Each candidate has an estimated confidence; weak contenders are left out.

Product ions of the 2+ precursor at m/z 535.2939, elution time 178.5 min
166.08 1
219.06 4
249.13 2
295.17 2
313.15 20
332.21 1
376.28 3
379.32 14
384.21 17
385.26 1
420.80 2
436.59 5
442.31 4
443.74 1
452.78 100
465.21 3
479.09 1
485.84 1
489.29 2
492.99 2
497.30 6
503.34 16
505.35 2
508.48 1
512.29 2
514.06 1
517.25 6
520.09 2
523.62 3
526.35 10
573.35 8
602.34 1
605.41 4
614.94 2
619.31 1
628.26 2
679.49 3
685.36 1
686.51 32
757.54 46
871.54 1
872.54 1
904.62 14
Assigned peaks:
* 757.54 = b5
* 686.51 = b4
* 313.15 = y2
* 384.21 = y3
* 904.62 = b6
* 526.35 = precursor-H2O++
* 573.35 = b3
* 497.30 = y4
* 442.31 = b2-H2O
* 385.26 = y3 13C
Hits:
1. [+229.1629]-ETLLAM[+15.9949]F (confidence 98%)
Elemental formula: C46[13C]4H81N8[15N]O14S; Precursor mass error: +0.4 ppm; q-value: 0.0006; Protein's organism: Homo sapiens; Neutral mass: 1068.573 Da; Specificity: one end was not made by the enzyme; Residues the ladder does not order: E1-L3

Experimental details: In terms of species, the sample is from Homo sapiens. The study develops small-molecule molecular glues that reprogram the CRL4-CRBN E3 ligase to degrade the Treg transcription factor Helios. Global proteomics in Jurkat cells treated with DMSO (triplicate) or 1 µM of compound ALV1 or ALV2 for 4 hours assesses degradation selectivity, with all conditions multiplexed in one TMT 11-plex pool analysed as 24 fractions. The sample: run type: fraction series; strain: Jurkat; material: cells; health: T-cell acute lymphoblastic leukemia cell line; time: 4 hours; tmt channels: vehicle (DMSO) x3, ALV1 1 µM, ALV2 1 µM; fraction: 19. Digestion enzyme: trypsin. Tandem mass spectra were obtained on Orbitrap Fusion Lumos by means of CID fragmentation. Fragments were measured at unit resolution, so match them within 0.5 m/z.